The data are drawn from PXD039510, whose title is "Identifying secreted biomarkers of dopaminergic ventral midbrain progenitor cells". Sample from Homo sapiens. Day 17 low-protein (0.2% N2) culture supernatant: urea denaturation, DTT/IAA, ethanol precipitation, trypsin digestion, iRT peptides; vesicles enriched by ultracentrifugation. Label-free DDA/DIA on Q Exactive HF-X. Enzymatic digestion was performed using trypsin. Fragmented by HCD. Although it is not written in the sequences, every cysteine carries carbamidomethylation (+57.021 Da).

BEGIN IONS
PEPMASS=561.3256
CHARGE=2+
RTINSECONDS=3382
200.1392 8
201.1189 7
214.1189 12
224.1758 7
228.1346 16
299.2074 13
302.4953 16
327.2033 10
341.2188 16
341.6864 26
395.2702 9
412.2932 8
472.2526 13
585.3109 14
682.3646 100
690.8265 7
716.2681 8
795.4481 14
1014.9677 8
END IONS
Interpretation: VGGLLPPGGGAAR
P(correct): 0.90
Modified residues: none
Elemental formula: C49H84N16O14
Bonds covered: 4 of 12
Protein: Multiple epidermal growth factor-like domains protein 8 (MEGF8, Q7Z7M0)
Protein positions: 1282-1294
Observed mass: 1120.637 Da
Annotated peaks: b3 = 214.12, GGL internal = 228.13, a4 = 299.21, b4 = 327.20, GGLL internal = 341.22, y8 2+ = 341.69, y7 = 585.31, y8 = 682.36, y9 = 795.45